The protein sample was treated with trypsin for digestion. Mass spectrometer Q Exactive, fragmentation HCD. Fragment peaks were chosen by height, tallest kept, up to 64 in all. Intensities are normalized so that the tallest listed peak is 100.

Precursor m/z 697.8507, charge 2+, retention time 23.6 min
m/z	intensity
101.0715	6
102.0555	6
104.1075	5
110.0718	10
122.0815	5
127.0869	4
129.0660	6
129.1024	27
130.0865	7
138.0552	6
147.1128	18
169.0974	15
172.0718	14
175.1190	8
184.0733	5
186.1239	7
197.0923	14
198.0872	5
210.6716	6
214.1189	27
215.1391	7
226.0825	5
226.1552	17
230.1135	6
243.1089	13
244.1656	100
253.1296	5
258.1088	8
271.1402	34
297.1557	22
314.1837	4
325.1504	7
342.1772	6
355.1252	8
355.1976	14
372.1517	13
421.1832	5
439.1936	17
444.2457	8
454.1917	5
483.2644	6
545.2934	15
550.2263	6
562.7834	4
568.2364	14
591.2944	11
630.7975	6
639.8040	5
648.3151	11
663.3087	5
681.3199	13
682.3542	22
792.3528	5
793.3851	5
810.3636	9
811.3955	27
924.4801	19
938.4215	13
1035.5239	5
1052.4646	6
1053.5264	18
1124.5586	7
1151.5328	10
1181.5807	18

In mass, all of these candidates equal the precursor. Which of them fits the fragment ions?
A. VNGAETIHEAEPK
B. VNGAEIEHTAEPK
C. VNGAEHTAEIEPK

Candidate B: VNGAEIEHTAEPK. Number of matched b and y ions: 14 for A, 17 for B and 13 for C.

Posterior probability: 0.99
Annotated peaks:
101.0715  GA-CO internal
102.0555  imm. E
110.0718  imm. H
129.0660  GA internal
129.1024  y(1)-H2O
130.0865  y(1)-NH3
147.1128  y(1)
172.0718  NG internal
186.1239  a(2)
197.0923  b(2)-NH3
214.1189  b(2)
226.1552  y(2)-H2O
243.1089  NGA internal
244.1656  y(2)
253.1296  b(3)-H2O
258.1088  GAE internal
271.1402  b(3)
314.1837  a(4)
325.1504  b(4)-NH3
342.1772  b(4)
355.1976  y(3)-H2O
372.1517  NGAE internal
439.1936  EHTA internal
444.2457  y(4)
454.1917  b(5)-NH3
545.2934  y(5)
562.7834  y(10) 2+
591.2944  y(11) 2+
639.8040  y(12)-NH3 2+
648.3151  y(12) 2+
682.3542  y(6)
793.3851  y(7)-H2O
811.3955  y(7)
924.4801  y(8)
1053.5264  y(9)
1124.5586  y(10)
1151.5328  b(11)
1181.5807  y(11)